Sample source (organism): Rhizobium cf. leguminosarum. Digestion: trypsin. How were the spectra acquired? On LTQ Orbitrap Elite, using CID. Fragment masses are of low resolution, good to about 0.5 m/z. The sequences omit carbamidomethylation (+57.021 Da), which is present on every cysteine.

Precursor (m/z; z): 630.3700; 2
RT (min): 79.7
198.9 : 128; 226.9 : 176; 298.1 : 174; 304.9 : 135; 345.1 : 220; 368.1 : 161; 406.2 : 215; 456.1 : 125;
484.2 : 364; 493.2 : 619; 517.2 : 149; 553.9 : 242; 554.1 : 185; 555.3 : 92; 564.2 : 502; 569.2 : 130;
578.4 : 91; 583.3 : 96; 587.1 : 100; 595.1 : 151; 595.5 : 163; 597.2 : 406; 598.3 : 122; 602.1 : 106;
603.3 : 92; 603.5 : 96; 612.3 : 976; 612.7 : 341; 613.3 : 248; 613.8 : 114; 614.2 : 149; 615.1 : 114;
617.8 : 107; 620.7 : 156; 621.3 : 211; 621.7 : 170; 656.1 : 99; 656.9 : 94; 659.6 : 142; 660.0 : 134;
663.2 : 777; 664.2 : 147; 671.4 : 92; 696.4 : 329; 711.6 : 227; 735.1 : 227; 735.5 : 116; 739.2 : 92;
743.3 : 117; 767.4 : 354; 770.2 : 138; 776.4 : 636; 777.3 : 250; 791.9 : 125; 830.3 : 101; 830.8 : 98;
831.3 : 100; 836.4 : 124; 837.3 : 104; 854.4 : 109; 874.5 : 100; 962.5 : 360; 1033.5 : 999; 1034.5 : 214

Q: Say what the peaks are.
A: 304.9 y(3) +TGK; 406.2 y(4) +T; 493.2 y(5) +S; 564.2 y(6) +A; 663.2 y(7) +V; 776.4 y(8) +L; 962.5 y(9) +W; 1033.5 y(10) +A; 517.2 y(10)++; 298.1 b(3) +LIA; 484.2 b(4) +W; 597.2 b(5) +L; 696.4 b(6) +V; 767.4 b(7) +A; 854.4 b(8) +S; 836.4 b(8)-H2O; 456.1 a(4); 569.2 a(5); 621.3 prec-H2O++; 598.3 b(5) iso1; 664.2 y(7) iso1; 777.3 y(8) iso1; 1034.5 y(10) iso1

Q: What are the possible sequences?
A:
1. LIAWLVASTTGK (99%)